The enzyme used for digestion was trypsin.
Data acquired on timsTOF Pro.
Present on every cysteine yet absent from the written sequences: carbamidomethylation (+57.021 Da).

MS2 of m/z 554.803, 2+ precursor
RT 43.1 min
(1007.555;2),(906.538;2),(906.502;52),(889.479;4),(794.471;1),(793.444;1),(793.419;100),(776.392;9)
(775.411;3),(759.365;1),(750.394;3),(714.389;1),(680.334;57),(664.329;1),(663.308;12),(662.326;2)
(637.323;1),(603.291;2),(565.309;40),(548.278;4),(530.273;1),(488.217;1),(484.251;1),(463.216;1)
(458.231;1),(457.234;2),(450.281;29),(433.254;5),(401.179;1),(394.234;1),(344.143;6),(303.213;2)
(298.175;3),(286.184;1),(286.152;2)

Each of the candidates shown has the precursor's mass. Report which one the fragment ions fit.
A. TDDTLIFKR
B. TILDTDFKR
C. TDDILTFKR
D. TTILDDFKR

Answer: D, TTILDDFKR. Matched ions (b and y): 3 for A, 4 for B, 3 for C and 7 for D.

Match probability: 99%
Fragment assignments:
793.419 y6
680.334 y5
906.502 y7
565.309 y4
450.281 y3
663.308 y5-17
776.392 y6-17
344.143 int(LDD)
433.254 y3-17
889.479 y7-17
548.278 y4-17
298.175 b3-18
775.411 y6-18
1007.555 y8
303.213 y2
662.326 y5-18
286.184 y2-17